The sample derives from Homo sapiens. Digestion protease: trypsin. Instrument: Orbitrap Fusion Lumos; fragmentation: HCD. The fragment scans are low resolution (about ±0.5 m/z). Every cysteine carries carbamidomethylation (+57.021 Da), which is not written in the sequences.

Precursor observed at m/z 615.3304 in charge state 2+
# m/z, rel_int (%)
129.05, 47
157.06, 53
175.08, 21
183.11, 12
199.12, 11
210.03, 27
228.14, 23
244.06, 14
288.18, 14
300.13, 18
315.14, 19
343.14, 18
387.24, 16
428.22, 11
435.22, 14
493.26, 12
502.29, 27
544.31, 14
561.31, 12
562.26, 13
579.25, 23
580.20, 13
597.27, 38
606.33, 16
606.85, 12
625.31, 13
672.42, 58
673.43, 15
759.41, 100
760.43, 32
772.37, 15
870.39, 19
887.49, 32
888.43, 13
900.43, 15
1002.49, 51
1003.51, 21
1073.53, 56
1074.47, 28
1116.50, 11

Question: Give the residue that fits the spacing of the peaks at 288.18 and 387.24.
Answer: The residue matching the gap of 99.06 is valine (V), residue mass 99.07.

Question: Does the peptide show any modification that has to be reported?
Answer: Yes, the peptide is modified: carbamylation on the N-terminus.

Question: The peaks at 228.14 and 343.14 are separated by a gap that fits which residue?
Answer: Spacing 115.00 -> aspartate (D), residue mass 115.03.

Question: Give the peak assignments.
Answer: 759.41 y7 | 672.42 y6 | 1073.53 y10 | 157.06 b1 | 1002.49 y9 | 129.05 a1 | 597.27 b6-H2O | 760.43 y7 isotope | 887.49 y8 | 1074.47 y10 isotope | 210.03 b2-H2O | 502.29 y4 | 228.14 b2 | 1003.51 y9 isotope | 175.08 y1 | 870.39 y8-NH3 | 315.14 a3 | 343.14 b3 | 606.33 precursor-H2O++ | 387.24 y3 | 673.43 y6 isotope | 288.18 y2 | 435.22 y8-H2O++ | 888.43 y8 isotope

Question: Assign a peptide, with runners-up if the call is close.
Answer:
- (+43.01)-LADQSGLDVIR 85%
- something else 15%

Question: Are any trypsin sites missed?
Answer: No site was missed.